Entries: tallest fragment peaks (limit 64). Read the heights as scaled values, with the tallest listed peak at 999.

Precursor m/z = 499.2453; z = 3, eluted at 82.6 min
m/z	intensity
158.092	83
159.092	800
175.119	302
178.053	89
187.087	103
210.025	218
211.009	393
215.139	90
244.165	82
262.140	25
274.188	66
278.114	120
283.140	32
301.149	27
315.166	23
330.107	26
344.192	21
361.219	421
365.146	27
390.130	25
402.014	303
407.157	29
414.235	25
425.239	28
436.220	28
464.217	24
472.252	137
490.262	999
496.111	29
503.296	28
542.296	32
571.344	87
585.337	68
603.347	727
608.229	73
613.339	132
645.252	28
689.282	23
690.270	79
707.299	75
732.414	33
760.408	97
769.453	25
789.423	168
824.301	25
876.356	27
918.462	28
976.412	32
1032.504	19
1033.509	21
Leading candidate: VSNYNEWIESVR
Confidence: very strong, 99%
Modified residues: none | Calculated mass: 1494.7103 Da | Precursor error: +2.5 ppm | Explained intensity: 68% | Measured neutral mass: 1494.714 Da | Order taken from the database: V1-N3
Interpreted peaks: 158.09 (y1-17) | 159.09 (imm(W)) | 175.12 (y1) | 274.19 (y2) | 278.11 (internal NY) | 283.14 (b3-18) | 301.15 (b3) | 344.19 (y3-17) | 361.22 (y3) | 365.15 (internal SNY) | 407.16 (internal YNE) | 436.22 (a4) | 464.22 (b4) | 472.25 (y4-18) | 490.26 (y4) | 585.34 (y5-18) | 603.35 (y5) | 689.28 (b6-18) | 690.27 (b6-17) | 707.30 (b6) | 789.42 (y6) | 876.36 (b7-17) | 918.46 (y7) | 1032.50 (y8) | 1033.51 (y8 13C)

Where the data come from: The biological material was derived from Salmo salar. Protein cleavage by trypsin. What were the spectra measured on? Q Exactive.